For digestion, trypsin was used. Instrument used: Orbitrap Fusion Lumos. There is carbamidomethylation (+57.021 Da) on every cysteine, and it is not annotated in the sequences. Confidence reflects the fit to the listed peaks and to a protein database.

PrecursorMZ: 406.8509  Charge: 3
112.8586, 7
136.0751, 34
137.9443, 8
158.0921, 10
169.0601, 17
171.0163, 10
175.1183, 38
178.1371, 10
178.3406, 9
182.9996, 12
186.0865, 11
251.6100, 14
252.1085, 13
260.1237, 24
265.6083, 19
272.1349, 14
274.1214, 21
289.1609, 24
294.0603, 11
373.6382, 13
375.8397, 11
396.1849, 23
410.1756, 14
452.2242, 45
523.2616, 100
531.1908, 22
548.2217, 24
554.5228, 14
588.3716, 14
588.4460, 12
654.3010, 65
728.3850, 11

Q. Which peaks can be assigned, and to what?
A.
175.1183 y1 +R
289.1609 y2 +N
452.2242 y3 +Y
523.2616 y4 +A
654.3010 y5 +M
396.1849 y6++ +H
186.0865 b2 +QG
272.1349 y2-NH3
169.0601 b2-NH3
410.1756 b4-H2O
548.2217 b5-NH3
274.1214 b5-H2O++
158.0921 a2
252.1085 internal-NH
136.0751 imm Y

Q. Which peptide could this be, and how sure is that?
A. QGQNHMAYNR
Conf.: near certain, 99%

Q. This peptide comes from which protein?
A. 4Fe-4S ferredoxin, iron-sulfur binding domain protein (Fjoh_1635, A5FJF2), residues 869 to 878.

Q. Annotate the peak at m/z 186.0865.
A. mz=186.0865; ion=b2; description=the first 2 residues (QG), charge 1+

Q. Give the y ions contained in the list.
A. y1, y2, y3, y4, y5 and y6.